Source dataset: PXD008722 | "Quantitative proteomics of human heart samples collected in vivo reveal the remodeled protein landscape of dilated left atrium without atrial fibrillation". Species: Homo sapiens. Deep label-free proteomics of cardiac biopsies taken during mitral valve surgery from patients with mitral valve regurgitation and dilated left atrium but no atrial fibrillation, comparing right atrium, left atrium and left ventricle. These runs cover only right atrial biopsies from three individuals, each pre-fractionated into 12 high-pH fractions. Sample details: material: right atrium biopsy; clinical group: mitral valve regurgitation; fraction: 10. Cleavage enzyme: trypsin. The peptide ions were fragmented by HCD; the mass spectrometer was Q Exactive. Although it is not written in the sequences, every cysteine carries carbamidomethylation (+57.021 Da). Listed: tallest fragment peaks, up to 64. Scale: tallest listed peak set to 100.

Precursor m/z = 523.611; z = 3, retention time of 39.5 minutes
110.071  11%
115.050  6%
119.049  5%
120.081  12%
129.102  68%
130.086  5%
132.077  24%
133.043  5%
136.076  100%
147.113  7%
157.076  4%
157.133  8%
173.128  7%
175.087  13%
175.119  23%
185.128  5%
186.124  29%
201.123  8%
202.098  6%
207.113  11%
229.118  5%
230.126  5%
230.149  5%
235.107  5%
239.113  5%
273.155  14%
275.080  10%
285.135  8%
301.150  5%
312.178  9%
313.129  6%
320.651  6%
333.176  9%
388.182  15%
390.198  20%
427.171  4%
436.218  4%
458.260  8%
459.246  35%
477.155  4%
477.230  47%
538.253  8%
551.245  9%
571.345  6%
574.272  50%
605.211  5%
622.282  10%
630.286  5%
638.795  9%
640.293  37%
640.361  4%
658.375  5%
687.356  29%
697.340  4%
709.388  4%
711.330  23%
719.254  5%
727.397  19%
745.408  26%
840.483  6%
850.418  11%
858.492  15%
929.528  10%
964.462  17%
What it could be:
  TKLDLSSLAYSGKDA 0.99
Molecular formula: C68H113N17O25
Explained intensity: 43%
Backbone bonds with an ion: 10 of 14
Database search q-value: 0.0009
Protein: Frataxin, mitochondrial (FXN, Q16595)
Taxon: Homo sapiens
Observed mass: 1567.811 Da
Stretches of unproven order: T1-K2, L3-D4, K13-A15
Explained peaks:
Imm-Y 136.076
b2 230.149
internal SGK 273.155
internal GKD 301.150
y6^2 320.651
y3 333.176
internal SGKD 388.182
y4 390.198
internal YSGK 436.218
b4 458.260
y5 477.230
b5 571.345
y6-H2O 622.282
y6 640.293
b6-H2O 640.361
b6 658.375
y7 711.330
b7-H2O 727.397
b7 745.408
b8-H2O 840.483
b8 858.492
b9 929.528